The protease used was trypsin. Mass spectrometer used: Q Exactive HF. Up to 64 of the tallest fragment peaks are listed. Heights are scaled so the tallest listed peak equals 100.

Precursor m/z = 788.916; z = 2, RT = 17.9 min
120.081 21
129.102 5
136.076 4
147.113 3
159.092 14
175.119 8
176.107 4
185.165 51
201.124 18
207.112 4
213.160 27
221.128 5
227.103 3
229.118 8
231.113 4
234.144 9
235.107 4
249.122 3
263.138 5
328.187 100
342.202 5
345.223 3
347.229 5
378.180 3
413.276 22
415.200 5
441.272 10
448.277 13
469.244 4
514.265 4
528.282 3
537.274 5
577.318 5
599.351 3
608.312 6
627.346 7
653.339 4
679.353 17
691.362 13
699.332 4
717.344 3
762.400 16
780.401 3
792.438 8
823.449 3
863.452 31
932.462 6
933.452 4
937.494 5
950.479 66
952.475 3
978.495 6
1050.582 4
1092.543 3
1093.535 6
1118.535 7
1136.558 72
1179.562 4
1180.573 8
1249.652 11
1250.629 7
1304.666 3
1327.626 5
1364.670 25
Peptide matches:
  VIDIWSTANETLSK 0.99
Observed mass: 1575.817 Da
Residues the ladder does not order: V1-I2
Labelled peaks:
129.102 → y1-H2O
147.113 → y1
159.092 → W immonium
185.165 → a2
201.124 → int. LS
213.160 → b2
229.118 → int. ID
234.144 → y2
328.187 → b3
342.202 → int. IDI
347.229 → y3
413.276 → a4
415.200 → int. DIW
441.272 → b4
448.277 → y4
528.282 → int. IDIW
577.318 → y5
599.351 → a5
627.346 → b5
691.362 → y6
762.400 → y7
780.401 → p-NH3^2
863.452 → y8
932.462 → y9-H2O
933.452 → y9-NH3
950.479 → y9
1136.558 → y10
1249.652 → y11
1364.670 → y12